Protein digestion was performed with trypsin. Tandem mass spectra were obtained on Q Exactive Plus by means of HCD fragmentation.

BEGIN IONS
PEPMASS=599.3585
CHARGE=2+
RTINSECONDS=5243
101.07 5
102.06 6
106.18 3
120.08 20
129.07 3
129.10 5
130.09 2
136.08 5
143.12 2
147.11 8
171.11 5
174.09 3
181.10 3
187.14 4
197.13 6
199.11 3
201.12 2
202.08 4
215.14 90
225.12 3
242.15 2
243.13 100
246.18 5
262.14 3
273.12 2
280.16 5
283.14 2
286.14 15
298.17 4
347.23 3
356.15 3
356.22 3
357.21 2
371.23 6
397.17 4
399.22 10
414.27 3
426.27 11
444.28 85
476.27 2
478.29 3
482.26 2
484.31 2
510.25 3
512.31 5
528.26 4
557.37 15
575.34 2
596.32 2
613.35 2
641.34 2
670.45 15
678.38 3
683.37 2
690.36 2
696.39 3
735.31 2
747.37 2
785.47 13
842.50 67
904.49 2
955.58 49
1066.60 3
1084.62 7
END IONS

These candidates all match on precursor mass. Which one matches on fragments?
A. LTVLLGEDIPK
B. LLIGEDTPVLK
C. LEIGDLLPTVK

Choice C (LEIGDLLPTVK).

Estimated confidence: 99%
Labelled peaks:
- E immonium, 102.06
- y1-H2O, 129.10
- y1-NH3, 130.09
- int(IG-CO), 143.12
- y1, 147.11
- int(IG), 171.11
- int(PT-H2O), 181.10
- int(PT), 199.11
- int(TV), 201.12
- a2, 215.14
- b2-H2O, 225.12
- b2, 243.13
- y2, 246.18
- int(PTV-H2O), 280.16
- int(IGD), 286.14
- int(PTV), 298.17
- y3, 347.23
- b3, 356.22
- int(IGDL), 399.22
- y4-H2O, 426.27
- y4, 444.28
- y9^2+, 478.29
- b5-H2O, 510.25
- b5, 528.26
- y5, 557.37
- b6, 641.34
- y6, 670.45
- y7, 785.47
- y8, 842.50
- y9, 955.58
- y10, 1084.62
Apparently also in the isolation window: NSATIQFQTLDVTLDK [z=3] - b2 202.08, y2 262.14, b3 273.12, y4 476.27, y5 575.34, y8 904.49